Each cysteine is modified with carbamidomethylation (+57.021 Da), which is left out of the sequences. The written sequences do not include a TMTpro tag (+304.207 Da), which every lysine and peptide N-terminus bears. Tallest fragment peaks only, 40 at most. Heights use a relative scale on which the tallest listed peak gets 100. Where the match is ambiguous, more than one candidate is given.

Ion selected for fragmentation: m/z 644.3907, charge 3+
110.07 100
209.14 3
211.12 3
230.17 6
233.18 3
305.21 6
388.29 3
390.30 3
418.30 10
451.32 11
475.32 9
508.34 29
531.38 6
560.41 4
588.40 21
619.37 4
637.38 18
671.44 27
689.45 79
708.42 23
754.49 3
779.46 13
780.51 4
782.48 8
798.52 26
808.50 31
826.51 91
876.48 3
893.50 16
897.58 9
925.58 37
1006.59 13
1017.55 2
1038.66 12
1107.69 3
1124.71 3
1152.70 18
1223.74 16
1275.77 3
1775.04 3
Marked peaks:
- 451.32: y1
- 508.34: y2
- 637.38: y3
- 708.42: y4
- 779.46: y5
- 893.50: y6
- 1006.59: y7
- 418.30: b1
- 475.32: b2
- 588.40: b3
- 689.45: b4
- 826.51: b5
- 925.58: b6
- 1038.66: b7
- 1152.70: b8
- 1223.74: b9
- 619.37: y3-H2O
- 876.48: y6-NH3
- 671.44: b4-H2O
- 808.50: b5-H2O
- 390.30: a1
- 560.41: a3
- 798.52: a5
- 897.58: a6
- 1124.71: a8
- 110.07: imm. H
- 305.21: whole tag
Suggested sequence: LGITHVLNAAEGK - confident, 99%
Calculated mass: 1930.1497 Da | Mass error: +0.3 ppm | Matched intensity: 92% | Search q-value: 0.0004 | From protein: Dual specificity protein phosphatase (DUSP3, A0A9F2QC40) | Position in protein: 53-65 | Taxon: Python bivittatus | Precursor neutral mass: 1930.150 Da | Order not fixed by the main ion series: none

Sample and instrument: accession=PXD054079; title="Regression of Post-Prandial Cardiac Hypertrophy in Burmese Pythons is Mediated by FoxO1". The sample originates from Python bivittatus. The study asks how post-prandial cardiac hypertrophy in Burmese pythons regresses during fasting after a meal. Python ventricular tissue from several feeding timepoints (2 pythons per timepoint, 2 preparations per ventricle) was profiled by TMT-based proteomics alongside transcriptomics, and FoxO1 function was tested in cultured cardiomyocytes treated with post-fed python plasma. Sample details: material: heart ventricle tissue; mixed: pooled feeding timepoints (TMT multiplex). Digest: trypsin. Measured on Q Exactive HF-X. Where isotope peaks gave a fragment's charge, it was converted to its singly charged m/z.